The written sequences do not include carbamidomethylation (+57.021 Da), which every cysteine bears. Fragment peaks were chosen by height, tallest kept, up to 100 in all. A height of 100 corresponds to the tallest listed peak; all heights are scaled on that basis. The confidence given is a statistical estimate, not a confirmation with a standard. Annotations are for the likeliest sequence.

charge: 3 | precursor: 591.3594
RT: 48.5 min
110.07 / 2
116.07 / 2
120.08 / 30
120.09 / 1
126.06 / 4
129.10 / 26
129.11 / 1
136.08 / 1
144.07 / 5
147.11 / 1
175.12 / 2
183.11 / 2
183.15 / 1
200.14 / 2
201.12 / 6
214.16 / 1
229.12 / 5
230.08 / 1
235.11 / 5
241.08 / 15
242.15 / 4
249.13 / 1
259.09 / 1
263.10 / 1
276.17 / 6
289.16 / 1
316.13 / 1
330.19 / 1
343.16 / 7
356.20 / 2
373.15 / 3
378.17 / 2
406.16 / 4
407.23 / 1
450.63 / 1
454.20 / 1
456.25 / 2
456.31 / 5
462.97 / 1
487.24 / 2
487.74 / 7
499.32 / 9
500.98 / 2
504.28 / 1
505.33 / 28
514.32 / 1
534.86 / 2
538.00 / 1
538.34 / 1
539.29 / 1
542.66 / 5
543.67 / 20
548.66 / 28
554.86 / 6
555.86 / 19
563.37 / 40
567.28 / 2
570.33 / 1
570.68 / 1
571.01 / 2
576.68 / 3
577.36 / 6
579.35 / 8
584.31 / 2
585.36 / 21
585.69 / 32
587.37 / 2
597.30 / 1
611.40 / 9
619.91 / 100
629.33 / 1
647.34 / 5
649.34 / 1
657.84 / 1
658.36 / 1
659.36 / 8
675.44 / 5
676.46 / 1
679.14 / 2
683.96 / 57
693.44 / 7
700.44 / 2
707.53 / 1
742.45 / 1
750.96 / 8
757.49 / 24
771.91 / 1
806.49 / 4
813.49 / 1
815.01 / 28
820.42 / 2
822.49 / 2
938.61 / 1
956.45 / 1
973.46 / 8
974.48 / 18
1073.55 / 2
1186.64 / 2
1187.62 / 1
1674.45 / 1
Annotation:
ion	m/z
y1 +K	147.11
y6	587.37
y7 +L	700.44
y10^2 +IVR	534.86
y11^2 +G	563.37
y12^2 +L	619.91
y13^2 +K	683.96
y13^3	456.31
y14^2 +F	757.49
y14^3	505.33
y15^2 +D	815.01
y15^3	543.67
b1 +(ac)-T	144.07
b2 +D	259.09
b3 +F	406.16
b5 +KL	647.34
b15^2	813.49
y1-H2O	129.10
y6-NH3	570.33
y9-NH3	938.61
y11-NH3^2	554.86
y12-NH3^2	611.40
y13-NH3^2	675.44
y15-NH3^2	806.49
b2-H2O	241.08
b5-H2O	629.33
a1	116.07
a3	378.17
precursor-H2O^3	585.36
precursor-NH3^3	585.69
int DF-CO	235.11
int DF	263.10
int FK	276.17
imm F	120.08
Peptide call: (ac)-TDFKLGIVRLGRVAGK
Chance of being right: 0.99
Formula: C80H138N24O21 | Theoretical neutral mass: 1771.0468 Da | Precursor mass error: +5.4 ppm | Bonds covered: 9 of 15 | Precursor neutral mass: 1771.056 Da

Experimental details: Taxonomy: Homo sapiens. The protein sample was treated with trypsin for digestion. Fragmentation by HCD.